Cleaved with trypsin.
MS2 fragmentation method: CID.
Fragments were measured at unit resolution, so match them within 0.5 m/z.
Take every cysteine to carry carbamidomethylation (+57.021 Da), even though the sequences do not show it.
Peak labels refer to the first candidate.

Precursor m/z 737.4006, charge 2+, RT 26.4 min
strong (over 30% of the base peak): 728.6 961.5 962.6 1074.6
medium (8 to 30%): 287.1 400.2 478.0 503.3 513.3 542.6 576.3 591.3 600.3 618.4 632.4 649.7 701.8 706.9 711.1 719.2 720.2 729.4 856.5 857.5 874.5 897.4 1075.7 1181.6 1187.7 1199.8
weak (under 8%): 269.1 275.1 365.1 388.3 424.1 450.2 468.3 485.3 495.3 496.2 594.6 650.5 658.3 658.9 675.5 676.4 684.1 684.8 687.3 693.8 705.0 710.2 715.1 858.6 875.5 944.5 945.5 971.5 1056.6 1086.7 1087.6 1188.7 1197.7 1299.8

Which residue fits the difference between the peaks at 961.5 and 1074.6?
The residue matching the gap of 113.1 is leucine or isoleucine (L/I), residue mass 113.1.

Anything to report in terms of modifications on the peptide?
None.

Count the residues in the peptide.
The peptide is 13 residues long.

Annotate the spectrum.
269.1 b3-H2O, 287.1 b3, 388.3 y3, 400.2 b4, 495.3 b5-H2O, 503.3 y4, 513.3 b5, 594.6 y10^2, 600.3 b6, 618.4 y5, 658.3 y11^2, 701.8 y12^2, 728.6 precursor-H2O^2, 856.5 b8, 857.5 y7-NH3, 858.6 y7-NH3 iso1, 874.5 y7, 875.5 y7 iso1, 944.5 y8-NH3, 961.5 y8, 962.6 y8 iso1, 971.5 b9, 1056.6 y9-H2O, 1074.6 y9, 1075.7 y9 iso1, 1086.7 b10, 1181.6 b11-H2O, 1187.7 y10, 1188.7 y10 iso1, 1299.8 a12

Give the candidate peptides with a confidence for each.
ASQILSQQDDIKK (99%)

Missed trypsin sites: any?
The count is 1, after K12.